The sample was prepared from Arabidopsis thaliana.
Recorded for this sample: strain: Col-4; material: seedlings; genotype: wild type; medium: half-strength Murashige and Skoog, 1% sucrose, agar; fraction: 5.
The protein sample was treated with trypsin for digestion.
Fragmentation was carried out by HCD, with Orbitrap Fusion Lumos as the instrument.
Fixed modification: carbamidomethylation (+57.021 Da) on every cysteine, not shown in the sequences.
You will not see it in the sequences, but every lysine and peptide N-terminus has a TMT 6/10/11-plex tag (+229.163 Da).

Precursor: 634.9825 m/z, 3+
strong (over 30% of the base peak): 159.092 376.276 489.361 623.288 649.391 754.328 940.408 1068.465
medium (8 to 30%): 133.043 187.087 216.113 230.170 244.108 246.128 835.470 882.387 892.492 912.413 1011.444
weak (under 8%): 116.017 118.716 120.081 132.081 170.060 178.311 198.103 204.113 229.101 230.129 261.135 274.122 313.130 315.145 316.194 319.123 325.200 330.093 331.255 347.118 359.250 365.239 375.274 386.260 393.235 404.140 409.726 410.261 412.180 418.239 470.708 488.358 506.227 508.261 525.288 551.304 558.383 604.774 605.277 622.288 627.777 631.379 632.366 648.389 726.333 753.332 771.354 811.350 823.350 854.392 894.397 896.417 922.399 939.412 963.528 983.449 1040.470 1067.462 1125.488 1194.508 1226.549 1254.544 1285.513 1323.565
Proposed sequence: YDDMWAGWCIK
Conf.: 99%
Could also be: none found
Modifications: only the fixed ones | Elemental formula: C82[13C]8H129N17[15N]2O22S2 | Precursor mass error: +2.4 ppm | Intensity explained: 86% | Bond coverage: 10 of 10 | Residues whose order the peaks leave open: none
Annotated peaks:
imm. W: 159.09
y3: 649.39
y1: 376.28
b4: 754.33
y2: 489.36
b3: 623.29
b7: 1068.47
b5: 940.41
b6: 1011.44
y5: 892.49
a5: 912.41
intact tag: 230.17
int. CI-CO: 246.13
y4: 835.47
int. GW-CO: 216.11
int. GW: 244.11
imm. C(cam): 133.04
b2: 508.26
y6: 963.53
y3(2+): 325.20
a4: 726.33
a6: 983.45
a8: 1226.55
int. WAG: 315.15
b1: 393.24
int. GWC: 404.14
int. WC: 347.12
y3-NH3: 632.37
b8: 1254.54
b3-H2O: 605.28
y4-NH3(2+): 409.73
int. WC-CO: 319.12
int. CI: 274.12
y3-H2O: 631.38
a7: 1040.47
y1-NH3: 359.25
a1: 365.24
y4(2+): 418.24
b5-H2O: 922.40